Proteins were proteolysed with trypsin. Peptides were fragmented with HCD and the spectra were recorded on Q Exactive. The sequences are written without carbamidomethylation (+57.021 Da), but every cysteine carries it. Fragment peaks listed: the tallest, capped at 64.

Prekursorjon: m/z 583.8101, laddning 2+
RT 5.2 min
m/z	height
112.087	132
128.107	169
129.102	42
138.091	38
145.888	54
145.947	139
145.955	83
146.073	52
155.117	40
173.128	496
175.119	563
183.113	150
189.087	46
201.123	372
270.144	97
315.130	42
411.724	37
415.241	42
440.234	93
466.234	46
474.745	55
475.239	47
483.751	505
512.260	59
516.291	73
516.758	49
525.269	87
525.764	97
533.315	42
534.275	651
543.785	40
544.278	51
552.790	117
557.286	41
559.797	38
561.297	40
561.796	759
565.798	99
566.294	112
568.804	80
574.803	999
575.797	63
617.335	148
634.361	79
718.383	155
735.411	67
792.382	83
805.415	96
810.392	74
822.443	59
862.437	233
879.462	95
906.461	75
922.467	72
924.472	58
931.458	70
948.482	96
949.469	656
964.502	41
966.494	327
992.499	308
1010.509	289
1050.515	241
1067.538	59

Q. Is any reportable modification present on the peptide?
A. No reportable modification.

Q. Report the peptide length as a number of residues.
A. Residue count: 11.

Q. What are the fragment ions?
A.
112.087,R-NH3 immonium
173.128,a2
175.119,y1
183.113,b2-H2O
189.087,TS internal
201.123,b2
270.144,b3-H2O
411.724,y7^2+
415.241,y3-NH3
440.234,y8^2+
474.745,y9-H2O^2+
475.239,y9-NH3^2+
483.751,y9^2+
516.291,y4-NH3
525.269,y10-H2O^2+
525.764,y10-NH3^2+
533.315,y4
534.275,y10^2+
574.803,prec-H2O^2+
617.335,y5-NH3
634.361,y5
718.383,y6-NH3
735.411,y6
805.415,y7-NH3
822.443,y7
862.437,y8-NH3
879.462,y8
948.482,y9-H2O
949.469,y9-NH3
964.502,a10
966.494,y9
992.499,b10
1050.515,y10-NH3
1067.538,y10

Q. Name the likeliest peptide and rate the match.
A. VTSGSTTTTRR (99%)

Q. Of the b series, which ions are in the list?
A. b2 and b10.

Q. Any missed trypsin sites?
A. 1 altogether: after R10.

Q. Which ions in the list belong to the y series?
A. y1, y4, y5, y6, y7, y8, y9 and y10.

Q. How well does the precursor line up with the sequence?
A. From the calculated m/z, 583.8098, an error of +0.5 ppm follows.